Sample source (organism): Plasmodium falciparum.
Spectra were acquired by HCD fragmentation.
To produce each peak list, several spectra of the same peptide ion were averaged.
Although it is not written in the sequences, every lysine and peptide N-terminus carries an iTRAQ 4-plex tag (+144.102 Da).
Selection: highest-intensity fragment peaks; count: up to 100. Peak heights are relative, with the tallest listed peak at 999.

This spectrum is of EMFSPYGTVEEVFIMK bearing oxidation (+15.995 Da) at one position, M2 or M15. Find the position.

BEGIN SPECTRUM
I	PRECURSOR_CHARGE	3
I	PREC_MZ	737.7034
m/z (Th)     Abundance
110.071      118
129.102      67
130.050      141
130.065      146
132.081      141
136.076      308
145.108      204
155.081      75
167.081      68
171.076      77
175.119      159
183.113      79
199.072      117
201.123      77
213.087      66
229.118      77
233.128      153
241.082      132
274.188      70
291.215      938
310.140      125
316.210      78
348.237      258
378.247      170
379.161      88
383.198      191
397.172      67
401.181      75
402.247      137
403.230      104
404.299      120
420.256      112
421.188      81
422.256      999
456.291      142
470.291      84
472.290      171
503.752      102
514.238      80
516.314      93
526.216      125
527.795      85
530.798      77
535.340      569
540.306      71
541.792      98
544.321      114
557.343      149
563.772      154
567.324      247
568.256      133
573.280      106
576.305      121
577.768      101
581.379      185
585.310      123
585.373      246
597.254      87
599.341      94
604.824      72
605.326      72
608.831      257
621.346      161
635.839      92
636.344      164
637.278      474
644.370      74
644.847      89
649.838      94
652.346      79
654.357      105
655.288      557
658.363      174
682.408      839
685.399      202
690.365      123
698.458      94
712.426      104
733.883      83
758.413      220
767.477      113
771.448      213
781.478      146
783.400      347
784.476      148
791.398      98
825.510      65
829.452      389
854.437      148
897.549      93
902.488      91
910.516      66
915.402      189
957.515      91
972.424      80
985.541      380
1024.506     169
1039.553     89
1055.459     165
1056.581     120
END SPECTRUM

The site is M2, that is, EM[+15.9949]FSPYGTVEEVFIMK. Fits M2, not M15: y2+ at 422.256, y3+ at 535.340 and y4+ at 682.408.

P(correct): 99%
Fragment ions: y1+ = 291.22, y2+ = 422.26, y3+ = 535.34, y4+ = 682.41, y5+ = 781.48, y6+ = 910.52, y7+ = 1039.55, b2+ = 421.19, b3+ = 568.26, b4+ = 655.29, b6+ = 915.40, b7+ = 972.42, y1-NH3+ = 274.19, b4-H2O+ = 637.28, b8-H2O+ = 1055.46, imm Y = 136.08, whole tag = 145.11